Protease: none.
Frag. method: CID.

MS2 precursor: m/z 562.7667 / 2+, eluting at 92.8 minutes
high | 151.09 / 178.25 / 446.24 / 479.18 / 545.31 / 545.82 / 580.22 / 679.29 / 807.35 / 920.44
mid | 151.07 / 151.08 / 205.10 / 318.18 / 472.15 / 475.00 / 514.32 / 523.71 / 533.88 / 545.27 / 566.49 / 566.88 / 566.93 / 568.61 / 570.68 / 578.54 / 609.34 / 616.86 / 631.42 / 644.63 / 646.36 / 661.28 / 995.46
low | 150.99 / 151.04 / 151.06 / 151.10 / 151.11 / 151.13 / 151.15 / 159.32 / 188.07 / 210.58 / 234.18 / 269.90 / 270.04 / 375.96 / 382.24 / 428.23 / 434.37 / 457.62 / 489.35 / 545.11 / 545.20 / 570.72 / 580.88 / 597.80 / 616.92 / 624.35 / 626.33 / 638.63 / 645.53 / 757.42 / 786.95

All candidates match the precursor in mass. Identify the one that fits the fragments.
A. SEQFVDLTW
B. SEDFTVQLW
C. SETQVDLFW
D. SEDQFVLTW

Answer B: SEDFTVQLW.

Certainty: 0.99
Matched peaks: y1 at 205.10 | y2 at 318.18 | y3 at 446.24 | y4 at 545.31 | y5 at 646.36 | b4 at 479.18 | b5 at 580.22 | b6 at 679.29 | b7 at 807.35 | b8 at 920.44 | y3-H2O at 428.23 | b6-H2O at 661.28